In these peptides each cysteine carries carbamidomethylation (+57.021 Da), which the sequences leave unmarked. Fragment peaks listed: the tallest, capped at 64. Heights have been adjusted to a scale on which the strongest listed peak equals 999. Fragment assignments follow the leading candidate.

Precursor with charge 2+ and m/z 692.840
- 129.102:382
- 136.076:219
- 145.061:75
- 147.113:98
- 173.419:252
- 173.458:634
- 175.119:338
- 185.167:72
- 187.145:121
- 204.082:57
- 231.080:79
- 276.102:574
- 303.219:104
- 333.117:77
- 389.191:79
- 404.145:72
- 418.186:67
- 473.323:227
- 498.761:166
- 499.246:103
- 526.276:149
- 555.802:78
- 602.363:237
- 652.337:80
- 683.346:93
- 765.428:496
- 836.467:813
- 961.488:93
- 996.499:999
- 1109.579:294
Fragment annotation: 136.076 -> Y immonium | 145.061 -> b2 | 175.119 -> y1 | 276.102 -> b3 | 303.219 -> y2 | 389.191 -> b4 | 473.323 -> y4 | 602.363 -> y5 | 765.428 -> y6 | 836.467 -> y7 | 996.499 -> y8 | 1109.579 -> y9
Top candidate: SGMLCAYEAVKR, secure
Mods: only the fixed ones | Molecular formula: C58H97N17O18S2 | Calculated monoisotopic mass: 1383.6639 Da | Matched intensity: 62% | Cleavages seen: 9 of 11 | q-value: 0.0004 | Protein match: L-erythro-3,5-diaminohexanoate dehydrogenase (kdd, Q8RHX3) | Position in protein: 197-208 | Protein's organism: Fusobacterium nucleatum | Observed mass: 1383.665 Da | Residues whose order the peaks leave open: S1-G2, A9-V10

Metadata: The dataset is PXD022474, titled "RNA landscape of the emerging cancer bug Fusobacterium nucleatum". Source species: Fusobacterium nucleatum subsp. nucleatum ATCC 23726. Sample conditions: strain: ATCC 23726. Protease: trypsin. For these measurements the instrument was Orbitrap Fusion and fragmentation was done by HCD.